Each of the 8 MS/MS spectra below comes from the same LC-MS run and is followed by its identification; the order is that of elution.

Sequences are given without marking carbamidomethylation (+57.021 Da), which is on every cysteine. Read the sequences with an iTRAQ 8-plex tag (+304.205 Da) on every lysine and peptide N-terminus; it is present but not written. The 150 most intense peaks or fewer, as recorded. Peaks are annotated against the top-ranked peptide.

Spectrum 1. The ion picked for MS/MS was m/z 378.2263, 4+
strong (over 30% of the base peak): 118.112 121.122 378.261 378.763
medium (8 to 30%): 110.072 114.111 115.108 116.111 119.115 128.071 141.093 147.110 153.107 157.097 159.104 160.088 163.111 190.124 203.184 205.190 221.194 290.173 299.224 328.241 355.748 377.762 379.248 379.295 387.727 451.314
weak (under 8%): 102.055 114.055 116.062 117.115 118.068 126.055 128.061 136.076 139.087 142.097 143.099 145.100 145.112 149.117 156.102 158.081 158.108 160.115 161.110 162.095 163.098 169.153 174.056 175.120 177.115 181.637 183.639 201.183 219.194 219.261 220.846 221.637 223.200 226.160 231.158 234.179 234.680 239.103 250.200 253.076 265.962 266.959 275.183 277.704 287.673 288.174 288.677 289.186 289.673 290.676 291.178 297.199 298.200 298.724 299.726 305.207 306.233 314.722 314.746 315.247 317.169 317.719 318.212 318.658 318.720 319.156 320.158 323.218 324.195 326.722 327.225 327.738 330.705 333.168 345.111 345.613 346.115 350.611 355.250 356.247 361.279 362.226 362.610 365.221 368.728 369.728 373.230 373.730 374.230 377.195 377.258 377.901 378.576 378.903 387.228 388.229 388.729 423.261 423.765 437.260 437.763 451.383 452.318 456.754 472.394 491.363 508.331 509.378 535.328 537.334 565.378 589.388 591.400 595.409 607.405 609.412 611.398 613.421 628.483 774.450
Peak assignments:
ion	m/z
immonium E	102.055
reporter	114.111
reporter	115.108
reporter	116.111
reporter	117.115
reporter	118.112
reporter	119.115
reporter	121.122
y_1^2	226.160
b_1^2	231.158
whole tag	305.207
b_3^2	330.705
y_4^2	368.728
b_4^2	387.727
b_4^2+i	388.229
b_4^2+2i	388.729
b_5^2	437.260
b_5^2+i	437.763
y_1	451.314
y_1+i	452.318
y_2	508.331
b_4	774.450
Top candidate: RAQNVEGK (90%)
Theoretical neutral mass: 1508.8884 Da; Precursor mass error: -8.2 ppm; Share of listed intensity explained: 26%

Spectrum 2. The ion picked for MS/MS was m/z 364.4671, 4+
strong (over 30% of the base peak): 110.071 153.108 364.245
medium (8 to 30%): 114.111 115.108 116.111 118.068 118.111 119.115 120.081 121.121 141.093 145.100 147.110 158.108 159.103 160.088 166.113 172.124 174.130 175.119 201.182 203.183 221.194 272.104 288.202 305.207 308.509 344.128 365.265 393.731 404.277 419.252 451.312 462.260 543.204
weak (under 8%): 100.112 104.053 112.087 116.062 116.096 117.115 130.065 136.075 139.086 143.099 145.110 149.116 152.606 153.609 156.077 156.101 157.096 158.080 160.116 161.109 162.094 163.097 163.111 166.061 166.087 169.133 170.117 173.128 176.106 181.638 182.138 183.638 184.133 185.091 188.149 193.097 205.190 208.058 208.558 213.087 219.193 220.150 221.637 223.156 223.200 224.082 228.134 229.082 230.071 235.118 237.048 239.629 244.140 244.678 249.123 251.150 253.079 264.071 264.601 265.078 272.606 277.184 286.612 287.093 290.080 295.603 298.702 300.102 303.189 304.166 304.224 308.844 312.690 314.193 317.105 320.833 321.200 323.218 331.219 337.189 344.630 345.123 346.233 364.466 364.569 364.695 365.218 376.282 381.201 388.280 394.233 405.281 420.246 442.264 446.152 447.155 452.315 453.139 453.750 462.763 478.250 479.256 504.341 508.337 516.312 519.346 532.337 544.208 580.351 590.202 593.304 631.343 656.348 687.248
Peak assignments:
ion	m/z
immonium H	110.071
immonium R-NH3	112.087
reporter	114.111
reporter	115.108
reporter	116.111
reporter	117.115
reporter	118.111
reporter	119.115
reporter	121.121
y_2^2	166.113
y_1	175.119
y_7^3	308.509
y_7^3+i	308.844
y_2-NH3	314.193
y_2	331.219
y_5^2	337.189
p^4	364.466
y_6^2	393.731
y_6^2+i	394.233
b_1	419.252
y_7-NH3^2	453.750
y_7^2	462.260
y_7^2+i	462.763
a_2	504.341
b_2	532.337
y_5-NH3	656.348
Top candidate: NIHLNLDRR (90%)
Theoretical neutral mass: 1453.8420 Da; Precursor mass error: -1.9 ppm; Share of listed intensity explained: 29%; Taxon: Penaeus vannamei

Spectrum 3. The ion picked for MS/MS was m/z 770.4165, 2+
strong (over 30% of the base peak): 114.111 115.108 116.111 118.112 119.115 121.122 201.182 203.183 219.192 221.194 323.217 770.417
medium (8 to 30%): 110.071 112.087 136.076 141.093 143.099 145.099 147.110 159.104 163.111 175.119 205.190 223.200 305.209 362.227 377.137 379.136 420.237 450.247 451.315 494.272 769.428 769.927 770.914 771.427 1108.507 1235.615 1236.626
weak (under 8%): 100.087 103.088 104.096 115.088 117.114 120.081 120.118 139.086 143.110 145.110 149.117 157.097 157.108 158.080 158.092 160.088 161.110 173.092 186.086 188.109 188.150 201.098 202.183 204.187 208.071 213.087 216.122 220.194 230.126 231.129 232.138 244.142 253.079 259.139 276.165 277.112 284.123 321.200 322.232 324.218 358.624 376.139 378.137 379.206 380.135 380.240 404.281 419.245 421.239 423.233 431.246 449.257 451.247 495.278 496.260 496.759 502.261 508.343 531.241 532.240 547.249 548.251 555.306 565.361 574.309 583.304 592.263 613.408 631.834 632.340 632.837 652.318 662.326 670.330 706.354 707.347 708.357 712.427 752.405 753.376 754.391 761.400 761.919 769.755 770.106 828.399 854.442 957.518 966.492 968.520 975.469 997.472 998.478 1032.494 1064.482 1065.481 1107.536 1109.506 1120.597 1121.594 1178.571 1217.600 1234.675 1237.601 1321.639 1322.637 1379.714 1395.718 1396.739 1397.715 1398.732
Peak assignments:
ion	m/z
reporter	114.111
reporter	115.108
reporter	116.111
reporter	117.114
reporter	118.112
reporter	119.115
reporter	120.118
reporter	121.122
immonium Y	136.076
whole tag	305.209
b_1	420.237
b_1+i	421.239
y_1	451.315
y_2	508.343
a_2	555.306
y_3	565.361
b_2	583.304
b_3-H2O	652.318
b_3	670.330
y_4	712.427
b_4-H2O	753.376
p-H2O^2	761.400
p^2	770.417
p^2+i	770.914
b_5	828.399
y_7	957.518
b_6	975.469
b_7	1032.494
y_8	1120.597
y_8+i	1121.594
Top candidate: DYSTGFGGK (90%)
Theoretical neutral mass: 1538.8190 Da; Precursor mass error: -0.4 ppm; Share of listed intensity explained: 47%; Taxon: Penaeus vannamei

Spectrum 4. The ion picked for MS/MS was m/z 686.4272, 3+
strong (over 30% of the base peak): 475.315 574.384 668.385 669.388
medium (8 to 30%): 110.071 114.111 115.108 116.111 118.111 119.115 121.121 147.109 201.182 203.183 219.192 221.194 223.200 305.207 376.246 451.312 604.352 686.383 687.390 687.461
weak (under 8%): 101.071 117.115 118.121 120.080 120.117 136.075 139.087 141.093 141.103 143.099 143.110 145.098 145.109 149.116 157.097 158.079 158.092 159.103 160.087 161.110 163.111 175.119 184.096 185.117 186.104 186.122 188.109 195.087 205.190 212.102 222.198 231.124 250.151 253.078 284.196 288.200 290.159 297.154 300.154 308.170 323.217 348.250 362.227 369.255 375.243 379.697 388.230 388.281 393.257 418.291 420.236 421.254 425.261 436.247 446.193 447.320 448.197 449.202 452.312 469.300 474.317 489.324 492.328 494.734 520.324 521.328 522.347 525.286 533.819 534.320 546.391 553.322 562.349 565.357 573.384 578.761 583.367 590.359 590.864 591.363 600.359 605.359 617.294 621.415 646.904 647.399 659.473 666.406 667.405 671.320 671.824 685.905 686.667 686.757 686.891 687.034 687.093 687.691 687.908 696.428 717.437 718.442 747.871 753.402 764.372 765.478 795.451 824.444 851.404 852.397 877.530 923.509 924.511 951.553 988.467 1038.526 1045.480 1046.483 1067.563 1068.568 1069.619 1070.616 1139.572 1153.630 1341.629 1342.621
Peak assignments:
ion	m/z
immonium Q	101.071
reporter	114.111
reporter	115.108
reporter	116.111
reporter	117.115
reporter	118.111
reporter	118.121
reporter	119.115
reporter	120.117
reporter	121.121
b_1^2	369.255
y_1	451.312
y_1+i	452.312
b_3^2	469.300
b_4^2	533.819
b_4^2+i	534.320
y_2-NH3	562.349
b_5^2	590.359
b_5^2+i	590.864
b_5^2+2i	591.363
b_6^2	646.904
b_6^2+i	647.399
y_3	666.406
y_3+i	667.405
b_7^2	696.428
y_4	765.478
Top candidate: KAEELIVSQK (90%)
Theoretical neutral mass: 2056.2660 Da; Precursor mass error: -3.0 ppm; Share of listed intensity explained: 22%; Taxon: Penaeus vannamei

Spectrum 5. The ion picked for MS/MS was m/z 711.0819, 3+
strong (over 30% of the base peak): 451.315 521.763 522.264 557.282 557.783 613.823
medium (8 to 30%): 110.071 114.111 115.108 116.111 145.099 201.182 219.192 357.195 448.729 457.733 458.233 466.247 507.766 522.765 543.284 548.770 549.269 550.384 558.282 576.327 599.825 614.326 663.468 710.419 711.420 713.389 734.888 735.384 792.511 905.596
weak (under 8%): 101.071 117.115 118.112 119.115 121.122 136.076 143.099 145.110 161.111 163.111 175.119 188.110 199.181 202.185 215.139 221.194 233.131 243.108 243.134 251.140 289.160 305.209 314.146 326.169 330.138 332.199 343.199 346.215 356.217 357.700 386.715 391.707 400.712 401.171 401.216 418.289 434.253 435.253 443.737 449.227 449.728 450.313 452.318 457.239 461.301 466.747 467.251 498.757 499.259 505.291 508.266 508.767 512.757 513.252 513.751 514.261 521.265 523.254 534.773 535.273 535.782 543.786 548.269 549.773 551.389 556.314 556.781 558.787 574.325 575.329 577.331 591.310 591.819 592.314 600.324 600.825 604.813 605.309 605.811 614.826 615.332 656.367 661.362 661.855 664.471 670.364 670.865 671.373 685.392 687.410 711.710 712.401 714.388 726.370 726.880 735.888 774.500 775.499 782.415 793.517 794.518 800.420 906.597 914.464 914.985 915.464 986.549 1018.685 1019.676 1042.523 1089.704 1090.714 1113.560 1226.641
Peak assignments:
ion	m/z
immonium Q	101.071
immonium H	110.071
reporter	114.111
reporter	115.108
reporter	116.111
reporter	117.115
reporter	118.112
reporter	119.115
reporter	121.122
IE-CO internal	215.139
NQ internal	243.108
IE internal	243.134
NQA internal	314.146
SNQ internal	330.138
LIE internal	356.217
b_4^2	357.195
b_4^2+i	357.700
b_5-H2O^2	391.707
b_5^2	400.712
b_5^2+i	401.216
b_1	434.253
b_1+i	435.253
b_6-H2O^2	448.729
b_6-H2O^2+i	449.227
b_6-H2O^2+2i	449.728
y_1	451.315
y_1+i	452.318
b_6^2	457.733
b_6^2+i	458.233
b_2	505.291
b_7-H2O^2	512.757
b_7-NH3^2	513.252
b_7-NH3^2+i	513.751
b_7^2	521.763
b_7^2+i	522.264
b_7^2+2i	522.765
b_8-H2O^2	548.269
b_8-NH3^2	548.770
b_8-NH3^2+i	549.269
b_8-NH3^2+2i	549.773
y_2	550.384
y_2+i	551.389
b_8^2	557.282
b_8^2+i	557.783
b_8^2+2i	558.282
b_8^2+3i	558.787
b_3	576.327
b_3+i	577.331
b_9-H2O^2	604.813
b_9-NH3^2	605.309
b_9-NH3^2+i	605.811
b_9^2	613.823
b_9^2+i	614.326
b_9^2+2i	614.826
b_9^2+3i	615.332
b_10-H2O^2	661.362
b_10-NH3^2	661.855
y_3	663.468
y_3+i	664.471
b_10^2	670.364
b_10^2+i	670.865
b_10^2+2i	671.373
a_4	685.392
b_4	713.389
b_4+i	714.388
b_11-NH3^2	726.370
b_11^2	734.888
b_11^2+i	735.384
b_11^2+2i	735.888
y_4-H2O	774.500
y_4-H2O+i	775.499
b_5-H2O	782.415
y_4	792.511
y_4+i	793.517
y_4+2i	794.518
b_5	800.420
y_5	905.596
y_5+i	906.597
b_6	914.464
b_6+i	915.464
y_6	1018.685
b_7	1042.523
y_7	1089.704
y_7+i	1090.714
b_8	1113.560
b_9	1226.641
Top candidate: EAAHSNQALIELVK (99%)
Theoretical neutral mass: 2130.2258 Da; Precursor mass error: -0.9 ppm; Share of listed intensity explained: 76%; Taxon: Penaeus vannamei

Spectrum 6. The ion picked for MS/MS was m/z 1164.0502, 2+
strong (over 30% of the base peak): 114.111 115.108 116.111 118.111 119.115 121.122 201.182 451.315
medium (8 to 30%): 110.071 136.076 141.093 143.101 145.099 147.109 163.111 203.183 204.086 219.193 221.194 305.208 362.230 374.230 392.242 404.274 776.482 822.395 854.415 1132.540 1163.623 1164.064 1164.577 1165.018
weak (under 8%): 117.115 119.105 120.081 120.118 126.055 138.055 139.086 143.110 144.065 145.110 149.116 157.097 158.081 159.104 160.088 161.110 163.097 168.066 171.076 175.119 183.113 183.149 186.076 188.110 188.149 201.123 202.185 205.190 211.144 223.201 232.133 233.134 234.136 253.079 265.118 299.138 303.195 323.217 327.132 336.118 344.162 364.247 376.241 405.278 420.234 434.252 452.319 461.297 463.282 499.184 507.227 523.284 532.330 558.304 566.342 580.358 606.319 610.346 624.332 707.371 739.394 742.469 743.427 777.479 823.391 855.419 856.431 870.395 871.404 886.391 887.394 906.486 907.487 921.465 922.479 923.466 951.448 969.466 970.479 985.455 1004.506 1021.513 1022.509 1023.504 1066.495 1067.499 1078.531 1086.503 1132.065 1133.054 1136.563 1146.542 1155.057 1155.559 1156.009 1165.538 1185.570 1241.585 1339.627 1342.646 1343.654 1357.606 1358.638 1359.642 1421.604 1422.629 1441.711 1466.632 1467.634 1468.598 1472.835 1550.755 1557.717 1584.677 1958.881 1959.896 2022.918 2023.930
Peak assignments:
ion	m/z
reporter	114.111
reporter	115.108
reporter	116.111
reporter	117.115
reporter	118.111
reporter	119.105
reporter	119.115
reporter	120.118
reporter	121.122
immonium Y	136.076
whole tag	305.208
YGD internal	336.118
a_1	364.247
b_1	392.242
y_1	451.315
y_1+i	452.319
YGDY internal	499.184
b_2	523.284
y_2	580.358
b_3-H2O	606.319
b_3	624.332
b_4-CH4SO	707.371
y_3	743.427
b_5-CH4SO	822.395
b_5	886.391
b_5+i	887.394
y_4	906.486
y_4+i	907.487
b_6-CH4SO	921.465
b_6	985.455
y_5	1021.513
b_7-CH4SO	1022.509
b_7-CH4SO+i	1023.504
y_6	1078.531
b_7	1086.503
p-H2O^2	1155.057
p-H2O^2+i	1155.559
b_8-CH4SO	1185.570
y_7	1241.585
y_8	1342.646
y_8+i	1343.654
b_10	1421.604
y_9	1441.711
b_11	1584.677
Top candidate: SMTM(ox)DVTYGDYYEK (99%)
Theoretical neutral mass: 2326.0959 Da; Precursor mass error: -4.3 ppm; Share of listed intensity explained: 48%; Taxon: Penaeus vannamei

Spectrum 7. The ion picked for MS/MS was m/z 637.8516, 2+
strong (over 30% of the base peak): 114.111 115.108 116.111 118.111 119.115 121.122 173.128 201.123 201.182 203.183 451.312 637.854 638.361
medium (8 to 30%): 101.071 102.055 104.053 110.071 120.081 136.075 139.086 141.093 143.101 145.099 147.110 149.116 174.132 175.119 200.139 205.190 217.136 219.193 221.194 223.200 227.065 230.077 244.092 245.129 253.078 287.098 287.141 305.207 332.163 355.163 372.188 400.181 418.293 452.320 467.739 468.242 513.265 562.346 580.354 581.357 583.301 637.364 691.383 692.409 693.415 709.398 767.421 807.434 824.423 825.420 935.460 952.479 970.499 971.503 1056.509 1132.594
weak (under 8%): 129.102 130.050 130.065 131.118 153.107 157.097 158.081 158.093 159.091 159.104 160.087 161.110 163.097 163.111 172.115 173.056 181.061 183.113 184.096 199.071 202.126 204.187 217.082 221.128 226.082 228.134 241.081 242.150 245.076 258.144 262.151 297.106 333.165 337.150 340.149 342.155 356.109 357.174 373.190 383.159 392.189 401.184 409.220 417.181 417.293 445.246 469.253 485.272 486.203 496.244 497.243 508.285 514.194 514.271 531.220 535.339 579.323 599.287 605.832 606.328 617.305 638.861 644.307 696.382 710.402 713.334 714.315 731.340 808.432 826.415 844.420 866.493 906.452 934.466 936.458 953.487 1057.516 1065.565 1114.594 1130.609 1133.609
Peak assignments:
ion	m/z
reporter	114.111
reporter	115.108
reporter	116.111
reporter	118.111
reporter	119.115
reporter	121.122
immonium Y	136.075
y_1-NH3	158.093
y_1	175.119
y_2	262.151
y_3-NH3	392.189
y_3	409.220
y_4	508.285
y_5	579.323
b_2	583.301
p^2	637.854
p^2+i	638.361
p^2+2i	638.861
y_6	692.409
y_6+i	693.415
b_3	696.382
b_4	767.421
y_7	807.434
y_7+i	808.432
b_5	866.493
Top candidate: YDLAVFSR (90%)
Theoretical neutral mass: 1273.6973 Da; Precursor mass error: -6.8 ppm; Share of listed intensity explained: 30%

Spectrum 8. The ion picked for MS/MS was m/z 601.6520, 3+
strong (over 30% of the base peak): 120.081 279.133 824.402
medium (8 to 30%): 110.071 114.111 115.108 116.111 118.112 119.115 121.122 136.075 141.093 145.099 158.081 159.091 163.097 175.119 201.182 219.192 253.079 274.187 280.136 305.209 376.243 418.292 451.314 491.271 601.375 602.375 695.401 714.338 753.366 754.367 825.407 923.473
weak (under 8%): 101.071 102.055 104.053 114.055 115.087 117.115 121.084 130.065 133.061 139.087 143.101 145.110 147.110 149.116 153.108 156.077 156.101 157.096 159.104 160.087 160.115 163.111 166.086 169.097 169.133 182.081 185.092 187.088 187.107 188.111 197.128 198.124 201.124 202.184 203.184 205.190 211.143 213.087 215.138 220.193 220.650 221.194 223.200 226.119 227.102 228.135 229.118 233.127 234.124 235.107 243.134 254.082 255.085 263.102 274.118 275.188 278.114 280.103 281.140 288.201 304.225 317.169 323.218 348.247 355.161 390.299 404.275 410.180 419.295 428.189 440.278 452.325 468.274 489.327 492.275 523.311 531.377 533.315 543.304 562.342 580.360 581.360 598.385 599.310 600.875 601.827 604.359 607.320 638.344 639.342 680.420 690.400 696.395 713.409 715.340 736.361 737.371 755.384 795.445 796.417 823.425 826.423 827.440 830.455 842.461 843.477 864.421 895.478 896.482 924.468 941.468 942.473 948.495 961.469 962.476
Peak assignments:
ion	m/z
immonium Q	101.071
immonium E	102.055
reporter	114.111
reporter	115.108
reporter	116.111
reporter	117.115
reporter	118.112
reporter	119.115
reporter	121.122
immonium Y	136.075
y_1	175.119
y_2	274.187
y_2+i	275.188
a_1	390.299
b_1	418.292
b_1+i	419.295
b_2	581.360
y_5	607.320
b_3	695.401
y_6	736.361
y_6+i	737.371
b_4	842.461
y_7	864.421
y_8	961.469
y_8+i	962.476
Top candidate: IYNFPQEAFDVR (90%)
Theoretical neutral mass: 1801.9306 Da; Precursor mass error: +2.0 ppm; Share of listed intensity explained: 24%; Taxon: Penaeus vannamei

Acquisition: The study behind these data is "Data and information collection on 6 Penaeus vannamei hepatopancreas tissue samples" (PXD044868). The sample under study is from Penaeus vannamei. Experimental condition: material: hepatopancreas; treatment: white spot syndrome virus infection; time: 12 h post infection. The digesting enzyme was trypsin. The mass spectrometer used for acquisition was Q Exactive HF.